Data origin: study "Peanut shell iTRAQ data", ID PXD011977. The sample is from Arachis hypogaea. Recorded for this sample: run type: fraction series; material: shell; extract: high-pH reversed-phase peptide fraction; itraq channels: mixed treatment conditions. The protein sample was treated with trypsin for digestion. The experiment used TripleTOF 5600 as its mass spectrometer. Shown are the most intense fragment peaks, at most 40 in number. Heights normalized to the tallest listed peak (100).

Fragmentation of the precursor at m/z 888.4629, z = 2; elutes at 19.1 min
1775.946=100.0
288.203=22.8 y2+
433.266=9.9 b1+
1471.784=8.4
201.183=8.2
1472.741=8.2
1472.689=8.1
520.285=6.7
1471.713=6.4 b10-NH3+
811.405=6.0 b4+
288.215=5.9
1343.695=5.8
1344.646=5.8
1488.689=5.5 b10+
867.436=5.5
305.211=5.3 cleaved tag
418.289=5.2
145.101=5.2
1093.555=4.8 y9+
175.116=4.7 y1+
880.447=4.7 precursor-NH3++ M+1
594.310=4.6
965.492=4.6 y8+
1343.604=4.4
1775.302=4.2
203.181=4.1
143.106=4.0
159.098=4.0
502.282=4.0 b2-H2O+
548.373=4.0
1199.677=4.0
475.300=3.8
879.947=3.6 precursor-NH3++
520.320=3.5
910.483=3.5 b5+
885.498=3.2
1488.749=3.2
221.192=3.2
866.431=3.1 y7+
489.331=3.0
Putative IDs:
* [+304.2054]-QSYQVSYNVDLR | 99%
Molecular formula: C71[13C]7H122N21[15N]O25; Intensity explained: 28%; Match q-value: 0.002; Specificity: one end was not made by the enzyme